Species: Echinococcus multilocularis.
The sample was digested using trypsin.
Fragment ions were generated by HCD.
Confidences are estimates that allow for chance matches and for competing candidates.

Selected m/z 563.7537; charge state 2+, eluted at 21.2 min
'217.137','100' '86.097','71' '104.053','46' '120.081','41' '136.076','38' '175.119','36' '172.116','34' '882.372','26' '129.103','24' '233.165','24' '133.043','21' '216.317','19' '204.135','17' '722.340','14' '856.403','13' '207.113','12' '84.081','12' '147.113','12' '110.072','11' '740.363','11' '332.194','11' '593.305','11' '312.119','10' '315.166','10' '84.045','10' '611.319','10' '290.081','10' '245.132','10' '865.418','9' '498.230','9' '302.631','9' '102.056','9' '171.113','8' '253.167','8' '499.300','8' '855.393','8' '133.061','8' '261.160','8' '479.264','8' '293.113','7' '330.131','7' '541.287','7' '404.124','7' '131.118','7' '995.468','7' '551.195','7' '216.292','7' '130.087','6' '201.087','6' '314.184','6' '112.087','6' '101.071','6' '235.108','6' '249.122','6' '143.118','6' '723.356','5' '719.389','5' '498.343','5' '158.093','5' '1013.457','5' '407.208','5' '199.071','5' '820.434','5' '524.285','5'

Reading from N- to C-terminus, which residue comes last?
K, that is, lysine.

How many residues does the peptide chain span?
Peptide length = 9 residues.

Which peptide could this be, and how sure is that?
1) MLC[+57.0215]ENFQGK [99%]

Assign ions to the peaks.
a2 at 217.137, imm L/I at 86.097, imm M at 104.053, imm F at 120.081, y7 at 882.372, y1-H2O at 129.103, imm C(cam) at 133.043, y2 at 204.135, y6 at 722.340, imm K-NH3 at 84.081, y1 at 147.113, y3 at 332.194, y5 at 593.305, y3-NH3 at 315.166, imm E-H2O at 84.045, int C[+57.0215]E at 290.081, b2 at 245.132, y8++ at 498.230, imm E at 102.056, y4 at 479.264, int C[+57.0215]EN at 404.124, y8 at 995.468, int C[+57.0215]ENF at 551.195, y1-NH3 at 130.087, y3-H2O at 314.184, imm Q at 101.071